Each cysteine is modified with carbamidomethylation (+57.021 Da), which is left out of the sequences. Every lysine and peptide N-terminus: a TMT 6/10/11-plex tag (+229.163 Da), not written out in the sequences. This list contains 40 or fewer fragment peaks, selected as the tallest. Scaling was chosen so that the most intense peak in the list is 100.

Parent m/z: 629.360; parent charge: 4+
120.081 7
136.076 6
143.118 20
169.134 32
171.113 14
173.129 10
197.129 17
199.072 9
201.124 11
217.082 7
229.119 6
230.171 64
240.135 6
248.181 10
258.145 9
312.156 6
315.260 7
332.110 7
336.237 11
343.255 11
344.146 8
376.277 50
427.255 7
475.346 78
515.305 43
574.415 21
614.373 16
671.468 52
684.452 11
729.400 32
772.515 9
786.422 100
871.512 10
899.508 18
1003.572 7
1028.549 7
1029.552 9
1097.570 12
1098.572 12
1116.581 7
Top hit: IGDVDGIESLGLLDDTPVVK at M+1
Confidence in the match: 0.99
Modified residues: only the fixed ones
Intensity explained: 92%
Bonds covered: 12 of 19
Precursor neutral mass: 2513.411 Da (M+1 peak)
Order taken from the database: G2-D3, S9-D15
Fragment ions: b6 at 786.422 | y2 at 475.346 | whole tag at 230.171 | y4 at 671.468 | y1 at 376.277 | b3 at 515.305 | internal PV-28 at 169.134 | b5 at 729.400 | y3 at 574.415 | internal GI-28 at 143.118 | b7 at 899.508 | internal PV at 197.129 | b4 at 614.373 | internal GI at 171.113 | b9-18 isotope at 1098.572 | b9-18 at 1097.570 | internal SL at 201.124 | b1 at 343.255 | y4^2+ at 336.237 | a7 at 871.512 | internal SL-28 at 173.129 | internal SLG at 258.145 | internal ES-18 at 199.072 | y5 at 772.515 | b8 isotope at 1029.552 | internal LDD at 344.146 | internal ES at 217.082 | b8 at 1028.549 | internal DDT at 332.110 | a1 at 315.260 | internal LD at 229.119 | internal SLG-18 at 240.135

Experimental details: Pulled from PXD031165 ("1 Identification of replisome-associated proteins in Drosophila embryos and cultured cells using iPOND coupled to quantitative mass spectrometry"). Biological source: Drosophila melanogaster. Conditions of this sample: extract: iPOND streptavidin pull-down of EdU-labelled nascent chromatin; multiplexed conditions: EdU pulse and thymidine chase replicates. The enzyme used for digestion was trypsin. Acquired with HCD fragmentation.